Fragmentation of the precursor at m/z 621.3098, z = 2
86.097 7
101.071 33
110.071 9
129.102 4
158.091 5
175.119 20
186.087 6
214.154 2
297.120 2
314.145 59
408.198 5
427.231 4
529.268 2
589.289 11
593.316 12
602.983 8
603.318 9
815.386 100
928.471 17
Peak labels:
175.119 y1 +R
589.289 y5
815.386 y7 +PE
408.198 y7^2
928.471 y8 +L
186.087 b2 +NA
314.145 b3 +Q
427.231 b4 +L
297.120 b3-NH3
158.091 a2
86.097 immonium L/I
101.071 immonium Q
Possible peptides:
1. NAQLPESPTER: very strong, 99%
Modifications: none
Elemental formula: C51H84N16O20
Calculated monoisotopic mass: 1240.6048 Da
Mass error: +0.2 ppm
Explained intensity: 85%
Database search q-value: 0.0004
Protein match: Release factor glutamine methyltransferase (prmC, Q88PW4)
Location: 10-20
Order taken from the database: N1-A2, P5-E6, S7-E10

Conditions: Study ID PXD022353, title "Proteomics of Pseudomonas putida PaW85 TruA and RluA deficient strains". Origin (species): Pseudomonas putida KT2440. The sample: strain: PaW85 (KT2440 isogenic); material: whole cells; genotype: truA deletion; medium: M9 glucose + casamino acids; time: mid-log phase. Peptides were generated by digestion with trypsin. Instrument for these spectra: LTQ Orbitrap XL.